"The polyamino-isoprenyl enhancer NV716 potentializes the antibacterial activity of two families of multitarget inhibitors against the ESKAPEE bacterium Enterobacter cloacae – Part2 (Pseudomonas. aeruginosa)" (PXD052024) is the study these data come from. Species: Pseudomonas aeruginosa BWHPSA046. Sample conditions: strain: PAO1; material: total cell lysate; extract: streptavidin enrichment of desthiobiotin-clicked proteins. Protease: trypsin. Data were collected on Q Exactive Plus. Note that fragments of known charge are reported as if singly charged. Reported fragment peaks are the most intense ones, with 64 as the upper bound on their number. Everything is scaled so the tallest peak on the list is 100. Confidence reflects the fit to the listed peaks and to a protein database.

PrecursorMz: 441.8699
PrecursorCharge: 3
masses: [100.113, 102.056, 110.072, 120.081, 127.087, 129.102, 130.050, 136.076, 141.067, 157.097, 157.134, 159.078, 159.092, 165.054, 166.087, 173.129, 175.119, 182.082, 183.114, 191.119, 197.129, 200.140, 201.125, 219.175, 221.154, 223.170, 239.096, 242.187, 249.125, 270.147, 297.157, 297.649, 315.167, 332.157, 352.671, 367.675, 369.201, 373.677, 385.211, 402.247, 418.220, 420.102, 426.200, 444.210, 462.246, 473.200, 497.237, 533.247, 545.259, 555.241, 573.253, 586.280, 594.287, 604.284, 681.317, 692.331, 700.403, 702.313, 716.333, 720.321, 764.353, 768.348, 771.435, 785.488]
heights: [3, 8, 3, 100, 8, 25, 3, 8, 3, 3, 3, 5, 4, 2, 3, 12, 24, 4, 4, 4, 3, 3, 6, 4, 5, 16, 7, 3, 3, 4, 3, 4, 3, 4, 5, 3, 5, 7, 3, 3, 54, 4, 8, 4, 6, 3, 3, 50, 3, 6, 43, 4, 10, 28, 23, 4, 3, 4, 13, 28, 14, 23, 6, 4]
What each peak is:
ion	m/z
y(1)	175.119
y(3)	418.220
y(4)	533.247
y(5)	604.284
b(3)	315.167
b(4)	444.210
b(5)	573.253
b(6)	720.321
y(5)-H2O	586.280
b(3)-H2O	297.157
b(4)-H2O	426.200
b(5)-H2O	555.241
b(6)-H2O	702.313
b(9)-H2O++	473.200
a(5)	545.259
E immonium	102.056
F immonium	120.081
W immonium	159.092
Leading candidate: KGEEEFADGWR
Probability: 99%
Elemental formula: C58H82N16O20; Intensity explained: 56%; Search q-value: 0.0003; Protein match: Chaperone protein HtpG (htpG, Q9I3C5); Residues: 185-195; Observed mass: 1322.588 Da